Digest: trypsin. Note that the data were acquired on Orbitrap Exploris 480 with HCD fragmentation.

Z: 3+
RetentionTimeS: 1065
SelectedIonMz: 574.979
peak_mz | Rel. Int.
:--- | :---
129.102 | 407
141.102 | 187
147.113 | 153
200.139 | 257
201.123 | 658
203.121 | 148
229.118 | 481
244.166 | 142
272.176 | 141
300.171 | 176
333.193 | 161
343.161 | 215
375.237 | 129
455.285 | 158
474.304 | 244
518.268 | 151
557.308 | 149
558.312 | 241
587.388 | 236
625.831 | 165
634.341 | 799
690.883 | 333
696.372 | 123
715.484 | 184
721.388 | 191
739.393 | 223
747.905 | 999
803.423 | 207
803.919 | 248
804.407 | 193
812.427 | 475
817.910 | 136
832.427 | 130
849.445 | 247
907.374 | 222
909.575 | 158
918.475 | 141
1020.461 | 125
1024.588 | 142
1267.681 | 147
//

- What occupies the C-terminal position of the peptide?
  Arginine, i.e. R.

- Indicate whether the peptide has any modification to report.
  Negative.

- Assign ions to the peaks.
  {"201.123": "a2", "229.118": "b2", "343.161": "b3", "375.237": "y3", "455.285": "y8^2", "474.304": "y4", "587.388": "y5", "625.831": "y11-NH3^2", "634.341": "y11^2", "690.883": "y12^2", "715.484": "y6", "739.393": "y13-NH3^2", "747.905": "y13^2", "803.423": "y14-H2O^2", "803.919": "y14-NH3^2", "812.427": "y14^2", "1024.588": "y9", "1267.681": "y11"}

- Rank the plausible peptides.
  - VENINEDGHKIVLSR | secure

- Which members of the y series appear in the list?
  y3, y4, y5, y6, y8, y9, y11, y12, y13 and y14.

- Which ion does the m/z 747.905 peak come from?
  The signal at m/z 747.905 is annotated y13^2: the last 13 residues (NINEDGHKIVLSR), charge 2+.